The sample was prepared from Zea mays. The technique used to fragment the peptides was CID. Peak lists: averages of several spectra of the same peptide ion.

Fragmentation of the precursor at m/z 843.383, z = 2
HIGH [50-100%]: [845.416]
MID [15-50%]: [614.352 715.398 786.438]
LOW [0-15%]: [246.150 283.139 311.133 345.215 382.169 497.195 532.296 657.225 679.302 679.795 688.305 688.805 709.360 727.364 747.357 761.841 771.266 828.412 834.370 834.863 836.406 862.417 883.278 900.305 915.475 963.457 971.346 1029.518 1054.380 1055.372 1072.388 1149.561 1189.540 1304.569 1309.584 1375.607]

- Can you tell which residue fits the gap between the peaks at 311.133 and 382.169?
  Subtraction gives 71.036, which matches the residue mass of alanine (A) (71.037).

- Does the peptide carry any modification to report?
  Yes, the following: carbamidomethylation on C5.

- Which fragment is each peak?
  246.150 y2 +AR, 345.215 y3 +V, 614.352 y6 +PTA, 715.398 y7 +T, 786.438 y8 +A, 915.475 y9 +E, 1029.518 y10 +N, 1189.540 y11 +C(+57.02), 1304.569 y12 +D, 1375.607 y13 +A, 688.305 y13^2, 761.841 y14^2 +F, 311.133 b2 +YF, 382.169 b3 +A, 497.195 b4 +D, 657.225 b5 +C(+57.02), 771.266 b6 +N, 900.305 b7 +E, 971.346 b8 +A, 1072.388 b9 +T, 679.302 y13-H2O^2, 679.795 y13-NH3^2, 883.278 b7-NH3, 1054.380 b9-H2O, 1055.372 b9-NH3, 283.139 a2, 834.370 prec-H2O^2, 834.863 prec-NH3^2, 688.805 y13^2 isotope

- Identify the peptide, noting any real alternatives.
  YFADC(+57.02)NEATPTAVAR, almost certain

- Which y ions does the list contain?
  y2, y3, y6, y7, y8, y9, y10, y11, y12, y13 and y14.

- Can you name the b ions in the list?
  b2, b3, b4, b5, b6, b7, b8 and b9.

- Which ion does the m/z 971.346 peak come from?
  It is b8 at m/z 971.346: the first 8 residues (YFADCNEA), charge 1+.